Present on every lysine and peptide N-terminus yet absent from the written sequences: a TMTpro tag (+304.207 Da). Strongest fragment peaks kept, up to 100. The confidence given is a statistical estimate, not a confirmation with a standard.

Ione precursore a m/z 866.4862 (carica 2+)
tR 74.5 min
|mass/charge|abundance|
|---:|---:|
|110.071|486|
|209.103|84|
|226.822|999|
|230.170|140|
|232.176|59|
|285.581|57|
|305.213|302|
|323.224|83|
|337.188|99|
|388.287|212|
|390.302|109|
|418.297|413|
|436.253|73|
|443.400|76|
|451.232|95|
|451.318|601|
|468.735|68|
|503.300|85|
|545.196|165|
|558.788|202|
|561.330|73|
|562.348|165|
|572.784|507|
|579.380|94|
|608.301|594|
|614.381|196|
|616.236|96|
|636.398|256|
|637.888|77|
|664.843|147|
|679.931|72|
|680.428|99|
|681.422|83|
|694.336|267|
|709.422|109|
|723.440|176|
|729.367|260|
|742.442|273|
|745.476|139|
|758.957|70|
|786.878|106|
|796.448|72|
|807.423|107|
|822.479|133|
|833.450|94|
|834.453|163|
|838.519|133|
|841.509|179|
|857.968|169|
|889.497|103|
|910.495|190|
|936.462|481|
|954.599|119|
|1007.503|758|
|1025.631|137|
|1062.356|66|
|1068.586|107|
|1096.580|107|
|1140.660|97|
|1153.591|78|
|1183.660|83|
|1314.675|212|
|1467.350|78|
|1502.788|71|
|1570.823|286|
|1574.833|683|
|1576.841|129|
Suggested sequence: LGSFSNWGQK
How sure: 99%
Bond coverage: 8 of 9
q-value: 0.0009
Protein: Protease (Bd3087, Q6MIR3)
Protein positions: 368-377
Order not shown by the fragments: G2-S3
Annotation: y1 (451.318), y2 (579.380), y3 (636.398), y4 (822.479), y9 (1314.675), b1 (418.297), b3 (562.348), b4 (709.422), b5 (796.448), b6 (910.495), b7 (1096.580), b8 (1153.591), a1 (390.302), a4 (681.422), parent-17^2 (857.968), whole tag (305.213)

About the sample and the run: Source species: Bdellovibrio bacteriovorus HD100. The sample: strain: HD100 and K-12 MG1655; material: cell pellet; genotype: wild type; medium: Ca/HEPES buffer. Enzyme used for proteolysis: trypsin. Source instrument: Orbitrap Fusion Lumos.